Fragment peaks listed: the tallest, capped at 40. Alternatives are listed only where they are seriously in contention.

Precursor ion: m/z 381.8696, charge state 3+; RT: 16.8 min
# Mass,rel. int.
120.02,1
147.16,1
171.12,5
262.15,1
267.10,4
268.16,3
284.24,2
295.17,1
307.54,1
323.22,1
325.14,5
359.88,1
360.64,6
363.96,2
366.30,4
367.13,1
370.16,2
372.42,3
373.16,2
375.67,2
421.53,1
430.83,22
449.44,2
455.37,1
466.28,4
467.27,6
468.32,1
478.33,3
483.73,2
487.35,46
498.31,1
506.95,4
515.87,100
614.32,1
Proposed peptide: IGLSQM(ox)HVSR
P(correct): 99%
Bond coverage: 3 of 9; Organism: Staphylococcus aureus; Neutral mass: 1142.587 Da
Ion assignments: y7++ (430.83), y8++ (487.35), y9++ (515.87), b2 (171.12), y8-H2O++ (478.33), y9-H2O++ (506.95)

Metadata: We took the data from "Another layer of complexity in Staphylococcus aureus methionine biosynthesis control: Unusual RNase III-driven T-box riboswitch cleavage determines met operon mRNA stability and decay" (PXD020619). Origin (species): Staphylococcus aureus subsp. aureus str. Newman. Experimental condition: strain: Newman; material: cells; medium: chemically defined medium without methionine; treatment: methionine addition after methionine deprivation; dose: 10 mM methionine; time: 60 min after methionine addition; method: Orbitrap Elite, label-free. The proteins had been digested by trypsin. Peptides were fragmented with CID. The fragment scans are low resolution (about ±0.5 m/z).